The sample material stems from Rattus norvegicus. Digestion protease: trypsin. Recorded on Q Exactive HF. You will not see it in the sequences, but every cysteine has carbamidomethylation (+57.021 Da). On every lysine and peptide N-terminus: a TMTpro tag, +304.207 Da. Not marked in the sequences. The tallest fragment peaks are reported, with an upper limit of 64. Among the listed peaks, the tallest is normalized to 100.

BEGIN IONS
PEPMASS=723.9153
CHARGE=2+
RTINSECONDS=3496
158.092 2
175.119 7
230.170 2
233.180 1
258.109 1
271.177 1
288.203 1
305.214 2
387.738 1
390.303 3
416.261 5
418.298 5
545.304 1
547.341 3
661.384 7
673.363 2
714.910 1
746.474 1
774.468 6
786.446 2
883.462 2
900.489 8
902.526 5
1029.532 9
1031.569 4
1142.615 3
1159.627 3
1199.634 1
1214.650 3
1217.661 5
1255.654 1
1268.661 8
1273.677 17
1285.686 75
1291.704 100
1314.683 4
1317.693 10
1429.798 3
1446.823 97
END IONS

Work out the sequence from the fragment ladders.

Precursor m/z = 723.9153, charge = 2+, neutral mass = 1445.816 Da.

y ladder, starting at 19.018 for water plus a proton, read from the C-terminus:
y1 175.119: +156.101 = R
y2 288.203: +113.084 = L/I
y3 416.261: +128.058 = Q
y4 545.304: +129.043 = E
y5 673.363: +128.059 = Q
y6 786.446: +113.083 = L/I
y7 900.489: +114.043 = N
y8 1029.532: +129.043 = E
End of the y ladder to MH+: 417.29 = L/I with the terminal +304.21

Reading the b ions from the N-terminus, with a proton (1.007) as the start:
b1 418.298: +417.291 = L/I with the terminal +304.21
b2 547.341: +129.043 = E
b3 661.384: +114.043 = N
b4 774.468: +113.084 = L/I
b5 902.526: +128.058 = Q
b6 1031.569: +129.043 = E
b7 1159.627: +128.058 = Q
Last b ion to MH+ minus water: 269.19 = a gap (could be L/I + R, in either order)

Match: IENLQEQLR, calculated mass 1445.816 Da. Note that the steps do not separate L from I.

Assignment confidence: 0.99
Peak labels: 158.092 = y1-NH3 | 175.119 = y1 | 271.177 = y2-NH3 | 288.203 = y2 | 305.214 = intact tag | 390.303 = a1 | 416.261 = y3 | 418.298 = b1 | 545.304 = y4 | 547.341 = b2 | 661.384 = b3 | 673.363 = y5 | 714.910 = precursor-H2O++ | 746.474 = a4 | 774.468 = b4 | 786.446 = y6 | 883.462 = y7-NH3 | 900.489 = y7 | 902.526 = b5 | 1029.532 = y8 | 1031.569 = b6 | 1159.627 = b7 | 1446.823 = precursor